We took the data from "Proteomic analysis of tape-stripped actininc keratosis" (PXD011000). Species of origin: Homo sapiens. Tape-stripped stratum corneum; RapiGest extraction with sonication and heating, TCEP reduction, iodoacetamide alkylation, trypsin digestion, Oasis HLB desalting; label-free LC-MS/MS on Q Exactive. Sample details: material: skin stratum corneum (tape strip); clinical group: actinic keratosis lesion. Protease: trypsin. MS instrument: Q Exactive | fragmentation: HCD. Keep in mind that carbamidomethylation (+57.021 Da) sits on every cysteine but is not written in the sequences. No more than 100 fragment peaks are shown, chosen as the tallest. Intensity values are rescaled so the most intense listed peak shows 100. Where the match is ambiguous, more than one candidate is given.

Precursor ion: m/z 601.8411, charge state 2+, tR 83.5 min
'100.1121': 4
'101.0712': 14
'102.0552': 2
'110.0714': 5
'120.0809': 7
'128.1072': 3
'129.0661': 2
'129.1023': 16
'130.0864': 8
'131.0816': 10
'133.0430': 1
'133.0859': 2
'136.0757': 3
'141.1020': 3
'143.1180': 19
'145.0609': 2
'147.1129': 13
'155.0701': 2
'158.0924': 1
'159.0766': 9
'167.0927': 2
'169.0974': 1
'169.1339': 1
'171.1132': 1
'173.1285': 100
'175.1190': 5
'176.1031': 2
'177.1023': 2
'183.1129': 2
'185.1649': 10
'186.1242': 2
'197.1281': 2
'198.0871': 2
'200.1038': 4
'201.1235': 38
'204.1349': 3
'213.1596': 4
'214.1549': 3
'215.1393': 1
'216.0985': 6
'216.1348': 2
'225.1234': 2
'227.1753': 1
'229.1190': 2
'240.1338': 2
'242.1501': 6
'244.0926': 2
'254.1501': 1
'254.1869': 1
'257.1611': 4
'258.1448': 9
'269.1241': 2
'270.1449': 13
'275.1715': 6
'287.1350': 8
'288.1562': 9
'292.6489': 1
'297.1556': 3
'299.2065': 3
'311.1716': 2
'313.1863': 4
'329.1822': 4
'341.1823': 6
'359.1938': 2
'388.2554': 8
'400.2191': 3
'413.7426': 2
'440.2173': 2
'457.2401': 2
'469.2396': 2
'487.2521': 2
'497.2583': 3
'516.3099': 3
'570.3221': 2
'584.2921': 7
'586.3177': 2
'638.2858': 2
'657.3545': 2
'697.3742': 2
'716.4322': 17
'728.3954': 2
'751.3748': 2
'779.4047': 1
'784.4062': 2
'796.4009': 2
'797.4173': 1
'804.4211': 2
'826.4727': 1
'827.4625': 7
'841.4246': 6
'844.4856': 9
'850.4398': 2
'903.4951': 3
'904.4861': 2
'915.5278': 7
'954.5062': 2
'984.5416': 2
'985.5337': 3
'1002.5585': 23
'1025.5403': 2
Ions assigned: y1 at 147.1129 | y2 at 275.1715 | y3 at 388.2554 | y4 at 516.3099 | y6 at 716.4322 | y7 at 844.4856 | y8 at 915.5278 | y9 at 1002.5585 | b2 at 201.1235 | b3 at 288.1562 | b4 at 359.1938 | b5 at 487.2521 | y1-H2O at 129.1023 | y1-NH3 at 130.0864 | y2-H2O at 257.1611 | y2-NH3 at 258.1448 | y5-NH3 at 586.3177 | y7-H2O at 826.4727 | y7-NH3 at 827.4625 | y7-H2O^2 at 413.7426 | y9-H2O at 984.5416 | y9-NH3 at 985.5337 | b2-H2O at 183.1129 | b3-H2O at 270.1449 | b4-H2O at 341.1823 | b5-H2O at 469.2396 | b8-H2O at 797.4173 | a2 at 173.1285 | SA-CO internal at 131.0816 | SA internal at 159.0766 | SQ-H2O internal at 198.0871 | AQ internal at 200.1038 | QL-CO internal at 214.1549 | SQ internal at 216.0985 | QL internal at 242.1501 | SAQ-H2O internal at 269.1241 | SAQ internal at 287.1350 | QLS-H2O internal at 311.1716 | AQL internal at 313.1863 | QLS internal at 329.1822 | LSAQ internal at 400.2191 | QLSQ internal at 457.2401 | Imm-Q at 101.0712
Possible identities:
- SLSAQLSQLQK [99%]
PTMs: none | Monoisotopic mass: 1201.6667 Da | Mass error: +0.8 ppm | Explained intensity: 71% | Bonds covered: 8 of 10 | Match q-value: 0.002 | Source protein: Prelamin-A/C (LMNA, P02545) | Protein positions: 301-311 | Organism: Homo sapiens | Termini: one end was not made by the enzyme